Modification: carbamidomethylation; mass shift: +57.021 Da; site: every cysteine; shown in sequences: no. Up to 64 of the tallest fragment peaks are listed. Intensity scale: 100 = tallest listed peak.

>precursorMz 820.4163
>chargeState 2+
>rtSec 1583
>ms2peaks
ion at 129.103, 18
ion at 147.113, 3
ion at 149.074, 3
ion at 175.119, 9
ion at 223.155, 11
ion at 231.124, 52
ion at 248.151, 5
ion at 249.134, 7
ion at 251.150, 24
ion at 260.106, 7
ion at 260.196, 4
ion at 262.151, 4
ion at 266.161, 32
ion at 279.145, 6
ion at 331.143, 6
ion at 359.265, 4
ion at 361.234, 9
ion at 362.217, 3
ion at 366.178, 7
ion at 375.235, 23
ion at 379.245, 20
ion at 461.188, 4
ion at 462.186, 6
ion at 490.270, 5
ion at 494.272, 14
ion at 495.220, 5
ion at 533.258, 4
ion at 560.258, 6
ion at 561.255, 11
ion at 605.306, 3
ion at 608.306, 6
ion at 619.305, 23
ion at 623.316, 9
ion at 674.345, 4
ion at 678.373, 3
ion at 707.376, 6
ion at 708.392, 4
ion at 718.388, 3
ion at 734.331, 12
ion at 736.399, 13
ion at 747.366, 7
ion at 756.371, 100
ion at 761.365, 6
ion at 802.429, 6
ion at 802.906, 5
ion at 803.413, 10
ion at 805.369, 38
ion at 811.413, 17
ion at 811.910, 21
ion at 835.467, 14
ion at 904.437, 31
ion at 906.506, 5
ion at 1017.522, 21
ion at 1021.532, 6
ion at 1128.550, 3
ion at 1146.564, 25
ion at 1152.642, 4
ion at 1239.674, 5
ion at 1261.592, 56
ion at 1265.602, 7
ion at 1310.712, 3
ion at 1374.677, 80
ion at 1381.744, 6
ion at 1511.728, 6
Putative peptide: KHLDELVADEDLSR (confidence 99%)
PTMs: none
Chemical formula: C69H114N20O26
Monoisotopic mass: 1638.8213 Da
Error: -2.0 ppm
Bonds covered: 12 of 13
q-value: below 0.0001
Neutral mass: 1638.818 Da
Labelled peaks: [(175.119, "y1"), (223.155, "int. HL-CO"), (248.151, "b2-H2O"), (249.134, "b2-NH3"), (251.150, "int. HL"), (262.151, "y2"), (266.161, "b2"), (361.234, "b3-H2O"), (362.217, "b3-NH3"), (366.178, "int. HLD"), (375.235, "y3"), (379.245, "b3"), (494.272, "b4"), (495.220, "int. HLDE"), (605.306, "b5-H2O"), (619.305, "y5"), (623.316, "b5"), (718.388, "b6-H2O"), (734.331, "y6"), (736.399, "b6"), (747.366, "y13-H2O++"), (756.371, "y13++"), (805.369, "y7"), (811.413, "precursor-H2O++"), (811.910, "precursor-NH3++"), (835.467, "b7"), (904.437, "y8"), (906.506, "b8"), (1017.522, "y9"), (1021.532, "b9"), (1128.550, "y10-H2O"), (1146.564, "y10"), (1261.592, "y11"), (1265.602, "b11"), (1374.677, "y12"), (1511.728, "y13")]

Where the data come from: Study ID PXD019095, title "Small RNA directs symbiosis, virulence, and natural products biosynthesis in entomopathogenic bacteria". The sample is from Photorhabdus laumondii. The digestion used trypsin. The data come from Q Exactive.